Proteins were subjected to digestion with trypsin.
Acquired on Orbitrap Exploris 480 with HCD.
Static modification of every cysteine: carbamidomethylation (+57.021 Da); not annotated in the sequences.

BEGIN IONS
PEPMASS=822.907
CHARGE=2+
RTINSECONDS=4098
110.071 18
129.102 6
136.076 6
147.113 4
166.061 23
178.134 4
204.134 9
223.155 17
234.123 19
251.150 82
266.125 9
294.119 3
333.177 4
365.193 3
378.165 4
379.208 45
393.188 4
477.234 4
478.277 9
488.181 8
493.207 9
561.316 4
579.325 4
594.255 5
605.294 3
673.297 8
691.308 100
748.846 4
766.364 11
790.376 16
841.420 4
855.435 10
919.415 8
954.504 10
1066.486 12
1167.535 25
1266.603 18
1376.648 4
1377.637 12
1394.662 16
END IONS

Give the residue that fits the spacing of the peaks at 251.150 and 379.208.
Gap of 128.058 observed, consistent with residue mass 128.059 for glutamine (Q).

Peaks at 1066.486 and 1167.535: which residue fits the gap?
The spacing comes out at 101.049. That corresponds to threonine (T), residue mass 101.048.

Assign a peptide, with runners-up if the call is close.
LHQVTFEVPTCEGK 0.99

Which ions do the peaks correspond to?
110.071 [H immonium], 129.102 [y1-H2O], 147.113 [y1], 204.134 [y2], 223.155 [a2], 251.150 [b2], 266.125 [int. HQ], 333.177 [y3], 365.193 [int. HQV], 378.165 [int. TFE], 379.208 [b3], 477.234 [int. VTFE], 478.277 [b4], 488.181 [int. PTCE], 493.207 [y4], 561.316 [b5-H2O], 579.325 [b5], 594.255 [y5], 673.297 [y6-H2O], 691.308 [y6], 766.364 [y13^2+], 790.376 [y7], 855.435 [b7], 919.415 [y8], 954.504 [b8], 1066.486 [y9], 1167.535 [y10], 1266.603 [y11], 1376.648 [y12-H2O], 1377.637 [y12-NH3], 1394.662 [y12]

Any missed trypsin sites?
None were missed.